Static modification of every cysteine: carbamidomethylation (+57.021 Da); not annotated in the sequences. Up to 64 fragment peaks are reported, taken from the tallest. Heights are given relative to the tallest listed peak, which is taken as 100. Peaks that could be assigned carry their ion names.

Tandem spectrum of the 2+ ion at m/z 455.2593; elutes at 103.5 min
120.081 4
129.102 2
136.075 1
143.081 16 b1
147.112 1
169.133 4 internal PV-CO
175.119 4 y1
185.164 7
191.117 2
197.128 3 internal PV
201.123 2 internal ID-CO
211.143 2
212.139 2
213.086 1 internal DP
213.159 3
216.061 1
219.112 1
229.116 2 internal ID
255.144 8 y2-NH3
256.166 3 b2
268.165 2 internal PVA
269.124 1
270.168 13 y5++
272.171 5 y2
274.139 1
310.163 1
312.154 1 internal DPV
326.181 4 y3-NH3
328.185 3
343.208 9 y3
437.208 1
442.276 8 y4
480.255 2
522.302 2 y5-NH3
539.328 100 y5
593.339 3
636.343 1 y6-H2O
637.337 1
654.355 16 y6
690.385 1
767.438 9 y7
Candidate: [+43.0058]-VIDPVAPR (high)
Mods: carbamylation on the N-terminus
Elemental formula: C40H68N12O12
Calculated monoisotopic mass: 908.5080 Da
Mass error: -4.3 ppm
Share of listed intensity explained: 84%
Cleavages seen: 7 of 7
Protein's organism: Homo sapiens
Precursor neutral mass: 908.504 Da

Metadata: Source organism: Homo sapiens. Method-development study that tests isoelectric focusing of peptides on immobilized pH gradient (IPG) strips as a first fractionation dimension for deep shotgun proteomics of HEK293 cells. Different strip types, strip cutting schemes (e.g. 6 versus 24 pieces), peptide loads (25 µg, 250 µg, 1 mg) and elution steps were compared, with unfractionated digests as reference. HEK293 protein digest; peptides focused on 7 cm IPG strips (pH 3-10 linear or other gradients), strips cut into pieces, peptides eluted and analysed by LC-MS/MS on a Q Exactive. Sample details: run type: fraction series; strain: HEK293; material: cells; dose: 250 µg peptide; fraction: 01. Proteins were proteolysed with trypsin. Fragmentation used: HCD.